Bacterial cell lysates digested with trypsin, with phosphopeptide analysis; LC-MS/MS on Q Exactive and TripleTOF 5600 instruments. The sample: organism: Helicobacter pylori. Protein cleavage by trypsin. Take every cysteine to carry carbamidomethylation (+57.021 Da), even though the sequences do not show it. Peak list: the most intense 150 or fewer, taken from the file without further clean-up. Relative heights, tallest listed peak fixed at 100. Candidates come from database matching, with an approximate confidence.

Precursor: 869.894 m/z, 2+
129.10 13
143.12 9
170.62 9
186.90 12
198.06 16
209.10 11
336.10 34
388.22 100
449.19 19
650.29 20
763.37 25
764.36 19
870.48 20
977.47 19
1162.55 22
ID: M(ox)MGLQNADVIM(ox)DPSGK, 0.55 or MM(ox)GLQNADVIM(ox)DPSGK, 0.35
The fragments leave the site open.
Protein match: Iron-sulfur cluster carrier protein (mrp, Q9ZMM5)
Location: 144-159
Measured neutral mass: 1737.773 Da
Peak assignments, taking the likeliest candidate: 129.10 is y1-18, 336.10 is b3, 388.22 is y4, 449.19 is b4, 650.29 is y6, 763.37 is y7, 977.47 is y9, 1162.55 is y11